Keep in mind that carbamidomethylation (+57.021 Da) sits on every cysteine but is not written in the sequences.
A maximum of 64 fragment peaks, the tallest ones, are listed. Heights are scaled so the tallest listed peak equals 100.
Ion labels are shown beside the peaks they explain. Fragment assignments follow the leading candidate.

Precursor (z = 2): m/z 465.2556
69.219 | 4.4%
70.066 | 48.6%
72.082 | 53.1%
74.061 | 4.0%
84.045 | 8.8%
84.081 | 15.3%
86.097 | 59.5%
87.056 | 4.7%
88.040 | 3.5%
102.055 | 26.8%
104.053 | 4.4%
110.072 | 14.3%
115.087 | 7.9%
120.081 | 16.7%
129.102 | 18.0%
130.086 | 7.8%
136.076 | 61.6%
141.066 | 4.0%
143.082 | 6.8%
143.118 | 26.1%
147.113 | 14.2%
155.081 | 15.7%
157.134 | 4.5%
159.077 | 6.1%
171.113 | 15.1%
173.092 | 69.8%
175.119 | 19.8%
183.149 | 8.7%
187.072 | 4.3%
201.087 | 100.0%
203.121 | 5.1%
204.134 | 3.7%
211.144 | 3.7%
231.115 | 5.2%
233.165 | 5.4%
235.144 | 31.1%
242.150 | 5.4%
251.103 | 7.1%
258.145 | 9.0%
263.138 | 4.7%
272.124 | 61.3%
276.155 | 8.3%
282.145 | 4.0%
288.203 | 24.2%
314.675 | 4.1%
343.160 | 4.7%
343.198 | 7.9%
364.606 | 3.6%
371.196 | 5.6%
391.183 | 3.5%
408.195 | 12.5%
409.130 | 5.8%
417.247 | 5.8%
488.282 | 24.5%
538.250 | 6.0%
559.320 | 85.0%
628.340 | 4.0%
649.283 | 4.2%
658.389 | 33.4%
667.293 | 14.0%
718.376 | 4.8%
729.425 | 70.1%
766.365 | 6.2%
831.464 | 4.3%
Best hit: unidentified
Precursor neutral mass: 928.497 Da

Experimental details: The material is from Methylocystis hydrogenophila. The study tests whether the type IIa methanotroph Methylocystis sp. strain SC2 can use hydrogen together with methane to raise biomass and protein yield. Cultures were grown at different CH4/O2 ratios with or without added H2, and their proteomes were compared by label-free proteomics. The sample: strain: SC2; material: cells. Enzyme used for proteolysis: trypsin. The instrument was Q Exactive.